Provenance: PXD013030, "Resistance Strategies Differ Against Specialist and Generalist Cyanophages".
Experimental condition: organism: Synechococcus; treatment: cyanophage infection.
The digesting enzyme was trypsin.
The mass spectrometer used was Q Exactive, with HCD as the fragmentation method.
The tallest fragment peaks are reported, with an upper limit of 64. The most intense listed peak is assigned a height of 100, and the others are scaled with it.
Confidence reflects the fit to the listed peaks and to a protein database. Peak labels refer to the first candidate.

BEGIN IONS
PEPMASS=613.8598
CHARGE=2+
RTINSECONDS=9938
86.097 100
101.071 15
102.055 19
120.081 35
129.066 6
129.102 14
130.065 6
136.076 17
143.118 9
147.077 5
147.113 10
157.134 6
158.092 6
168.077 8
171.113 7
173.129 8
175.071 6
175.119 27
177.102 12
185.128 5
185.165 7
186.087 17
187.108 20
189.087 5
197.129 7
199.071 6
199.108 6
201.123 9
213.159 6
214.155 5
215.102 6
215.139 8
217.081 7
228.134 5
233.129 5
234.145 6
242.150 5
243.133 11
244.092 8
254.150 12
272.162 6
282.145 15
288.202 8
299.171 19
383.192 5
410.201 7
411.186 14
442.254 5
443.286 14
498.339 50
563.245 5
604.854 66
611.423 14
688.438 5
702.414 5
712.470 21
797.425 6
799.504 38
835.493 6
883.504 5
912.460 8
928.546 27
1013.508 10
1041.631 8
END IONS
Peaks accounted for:
- immonium L/I, 86.097
- prec-H2O++, 604.854
- y4+, 498.339
- y7+, 799.504
- y1+, 175.119
- y8+, 928.546
- y6+, 712.470
- b3+, 299.171
- immonium E, 102.055
- b2+, 186.087
- a1+, 101.071
- b3-NH3+, 282.145
- b4-NH3+, 411.186
- y5+, 611.423
- int. LE, 243.133
- int. GL-CO, 143.118
- int. TL, 215.139
- y2+, 288.202
- b2-H2O+, 168.077
- y9+, 1041.631
- int. TL-H2O, 197.129
- int. GL, 171.113
- int. ES, 217.081
- b4-H2O+, 410.201
- int. ES-H2O, 199.071
- a2+, 158.092
- int. ST, 189.087
Call: QGLESTLPLLR (confidence 99%)
PTMs: none
Chemical formula: C54H95N15O17
Calculated monoisotopic mass: 1225.7030 Da
Explained intensity: 63%
Backbone bonds with an ion: 8 of 10
Observed mass: 1225.705 Da
Stretches of unproven order: Q1-G2, P8-L9